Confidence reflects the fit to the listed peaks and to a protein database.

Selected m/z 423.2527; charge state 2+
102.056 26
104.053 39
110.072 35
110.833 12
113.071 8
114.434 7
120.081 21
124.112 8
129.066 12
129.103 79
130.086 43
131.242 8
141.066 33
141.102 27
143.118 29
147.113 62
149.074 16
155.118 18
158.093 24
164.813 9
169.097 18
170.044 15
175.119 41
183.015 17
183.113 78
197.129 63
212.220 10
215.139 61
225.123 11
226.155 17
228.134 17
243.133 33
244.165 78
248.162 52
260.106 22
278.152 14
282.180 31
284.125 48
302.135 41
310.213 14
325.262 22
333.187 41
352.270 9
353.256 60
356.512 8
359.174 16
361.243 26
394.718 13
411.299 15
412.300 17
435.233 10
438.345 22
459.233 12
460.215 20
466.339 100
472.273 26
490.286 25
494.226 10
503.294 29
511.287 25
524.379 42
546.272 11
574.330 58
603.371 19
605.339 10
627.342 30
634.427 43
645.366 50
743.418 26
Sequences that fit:
- ELIEITK | 85%
Mods: none; Intensity explained: 23%; Cleavages seen: 5 of 6; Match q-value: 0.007; Protein: Probable L-serine dehydratase, alpha chain (sdaAA, O34607); Taxon: Bacillus subtilis
Explained peaks: 129.103: y(1)-H2O, 147.113: y(1), 215.139: a(2), 248.162: y(2), 130.086: y(1)-NH3, 243.133: b(2), 361.243: y(3), 102.056: a(1), 472.273: y(4)-H2O, 490.286: y(4), 603.371: y(5), 225.123: b(2)-H2O

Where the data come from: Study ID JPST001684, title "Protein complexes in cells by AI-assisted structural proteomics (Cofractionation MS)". Biological source: Bacillus subtilis subsp. subtilis str. 168. Proteolysis: trypsin. What were the spectra measured on? Q Exactive.